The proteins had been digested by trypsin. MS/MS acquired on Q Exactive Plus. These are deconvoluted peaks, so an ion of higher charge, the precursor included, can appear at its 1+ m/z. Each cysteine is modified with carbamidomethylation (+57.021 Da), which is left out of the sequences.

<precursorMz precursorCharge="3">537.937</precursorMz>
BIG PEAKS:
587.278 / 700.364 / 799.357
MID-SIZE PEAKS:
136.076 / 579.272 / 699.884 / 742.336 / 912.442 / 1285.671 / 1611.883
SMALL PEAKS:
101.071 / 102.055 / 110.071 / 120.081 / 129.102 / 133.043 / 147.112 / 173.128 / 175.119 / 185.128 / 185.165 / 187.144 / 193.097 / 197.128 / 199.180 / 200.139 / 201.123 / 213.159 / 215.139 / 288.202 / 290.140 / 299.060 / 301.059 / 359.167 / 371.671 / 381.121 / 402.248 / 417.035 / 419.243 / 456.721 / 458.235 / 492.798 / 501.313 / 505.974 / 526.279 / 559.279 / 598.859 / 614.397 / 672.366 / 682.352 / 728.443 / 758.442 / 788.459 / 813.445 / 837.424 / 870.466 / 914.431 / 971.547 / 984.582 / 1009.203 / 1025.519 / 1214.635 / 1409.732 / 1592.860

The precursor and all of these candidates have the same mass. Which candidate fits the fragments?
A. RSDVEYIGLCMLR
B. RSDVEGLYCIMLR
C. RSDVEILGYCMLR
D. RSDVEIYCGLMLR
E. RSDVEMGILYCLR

RSDVEILGYCMLR (C). Ion matches (b and y): 9 for A, 7 for B, 17 for C, 10 for D and 7 for E.

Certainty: 99%
Annotation: y6 = 799.357 | b6 = 700.364 | b5 = 587.278 | y4 = 579.272 | y7 = 912.442 | y5 = 742.336 | Y immonium = 136.076 | y1 = 175.119 | a6 = 672.366 | b8 = 870.466 | y3 = 419.243 | E immonium = 102.055 | b7 = 813.445 | b4 = 458.235 | b3 = 359.167 | y2 = 288.202 | y5 2+ = 371.671 | C(cam) immonium = 133.043 | y4 2+ = 290.140 | a5 = 559.279 | internal GYC = 381.121 | y7 2+ = 456.721 | b6-H2O = 682.352 | y8 = 1025.519